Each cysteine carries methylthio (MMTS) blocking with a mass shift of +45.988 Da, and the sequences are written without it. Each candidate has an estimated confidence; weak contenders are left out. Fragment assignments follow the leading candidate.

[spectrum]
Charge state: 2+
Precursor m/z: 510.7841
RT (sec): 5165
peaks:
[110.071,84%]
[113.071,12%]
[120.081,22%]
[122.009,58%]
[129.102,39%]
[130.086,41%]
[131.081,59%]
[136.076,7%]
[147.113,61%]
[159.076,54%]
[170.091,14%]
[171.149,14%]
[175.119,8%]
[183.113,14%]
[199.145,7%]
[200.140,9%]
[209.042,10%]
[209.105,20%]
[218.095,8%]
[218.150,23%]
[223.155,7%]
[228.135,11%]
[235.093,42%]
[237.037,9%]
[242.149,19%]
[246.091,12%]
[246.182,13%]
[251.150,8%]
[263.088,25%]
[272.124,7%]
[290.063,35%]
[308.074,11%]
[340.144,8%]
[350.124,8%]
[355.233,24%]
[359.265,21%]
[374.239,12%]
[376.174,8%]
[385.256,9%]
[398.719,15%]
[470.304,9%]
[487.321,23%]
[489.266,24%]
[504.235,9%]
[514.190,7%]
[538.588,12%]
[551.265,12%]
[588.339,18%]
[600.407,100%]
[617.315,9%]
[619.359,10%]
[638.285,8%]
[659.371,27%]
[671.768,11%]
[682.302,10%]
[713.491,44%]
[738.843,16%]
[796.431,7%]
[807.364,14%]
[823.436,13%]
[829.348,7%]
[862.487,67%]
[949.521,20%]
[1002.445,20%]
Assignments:
* 600.407 = y5
* 862.487 = y7
* 147.113 = y1
* 131.081 = a2
* 159.076 = b2
* 713.491 = y6
* 235.093 = int CI-CO
* 130.086 = y1-NH3
* 129.102 = y1-H2O
* 290.063 = b3-H2O
* 263.088 = int CI
* 355.233 = int ILQ
* 487.321 = y4
* 359.265 = y3
* 949.521 = y8
* 242.149 = int LQ
* 246.182 = y2
* 308.074 = b3
* 209.042 = int SC-CO
* 237.037 = int SC
* 376.174 = int CIL
Best match: ASCILQLVK, very high
Modified residues: only the fixed ones | Monoisotopic mass: 1019.5508 Da | Error: +2.8 ppm | Share of listed intensity explained: 53% | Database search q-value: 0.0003 | Protein: AP-3 complex subunit delta-1 (Ap3d1, F7F0K5) | Taxon: Rattus norvegicus | Order not fixed by the main ion series: none

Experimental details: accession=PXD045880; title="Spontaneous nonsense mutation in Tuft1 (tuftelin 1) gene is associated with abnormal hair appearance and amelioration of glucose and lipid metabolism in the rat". The sample comes from Rattus norvegicus. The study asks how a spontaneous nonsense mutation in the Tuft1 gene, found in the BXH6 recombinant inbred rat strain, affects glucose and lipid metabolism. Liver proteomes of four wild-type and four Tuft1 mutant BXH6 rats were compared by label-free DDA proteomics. Conditions of this sample: strain: BXH6 recombinant inbred; material: liver; genotype: Tuft1 nonsense mutant. For digestion, trypsin was used. Instrument and fragmentation method: Orbitrap Exploris 480, HCD.